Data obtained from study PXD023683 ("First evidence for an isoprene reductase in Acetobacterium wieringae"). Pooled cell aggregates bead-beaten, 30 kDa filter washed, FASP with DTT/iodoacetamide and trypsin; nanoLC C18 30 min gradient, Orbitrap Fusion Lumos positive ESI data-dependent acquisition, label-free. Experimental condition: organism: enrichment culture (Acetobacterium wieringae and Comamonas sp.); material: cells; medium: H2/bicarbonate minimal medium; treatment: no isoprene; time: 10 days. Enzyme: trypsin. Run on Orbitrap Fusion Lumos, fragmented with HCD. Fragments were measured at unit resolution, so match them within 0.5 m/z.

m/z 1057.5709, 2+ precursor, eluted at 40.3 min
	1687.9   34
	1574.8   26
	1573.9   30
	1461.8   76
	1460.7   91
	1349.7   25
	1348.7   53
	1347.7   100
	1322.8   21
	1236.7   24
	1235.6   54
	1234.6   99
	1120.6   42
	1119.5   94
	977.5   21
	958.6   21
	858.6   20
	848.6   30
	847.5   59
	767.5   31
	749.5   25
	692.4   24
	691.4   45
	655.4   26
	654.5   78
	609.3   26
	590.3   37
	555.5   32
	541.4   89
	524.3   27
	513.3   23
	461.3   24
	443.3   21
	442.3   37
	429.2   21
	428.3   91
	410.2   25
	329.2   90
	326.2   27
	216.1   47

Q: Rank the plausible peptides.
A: SQIVLILIDGSQGVTEQDAK
Probability: 99%
Lower-ranked matches: none

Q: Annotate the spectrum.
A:
b2+	216.1
b3+	329.2
b4-H2O+	410.2
b4+	428.3
b4+ isotope	429.2
y4+	461.3
a5+	513.3
b5-NH3+	524.3
b5+	541.4
y5+	590.3
b6+	654.5
b6+ isotope	655.4
y6+	691.4
y6+ isotope	692.4
b7-H2O+	749.5
b7+	767.5
y8+	847.5
y8+ isotope	848.6
y9-NH3+	958.6
b9-H2O+	977.5
y11+	1119.5
y11+ isotope	1120.6
y12+	1234.6
y12+ isotope	1235.6
y13+	1347.7
y13+ isotope	1348.7
y14+	1460.7
y14+ isotope	1461.8
y15+	1573.9
y15+ isotope	1574.8

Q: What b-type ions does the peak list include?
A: b2, b3, b4, b5, b6 and b7.

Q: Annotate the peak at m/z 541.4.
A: m/z 541.4, ion b5+, the first 5 residues (SQIVL), charge 1+.

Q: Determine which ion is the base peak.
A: m/z 1347.7 represents y13+, namely the last 13 residues (IDGSQGVTEQDAK), charge 1+.

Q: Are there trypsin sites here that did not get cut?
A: Zero.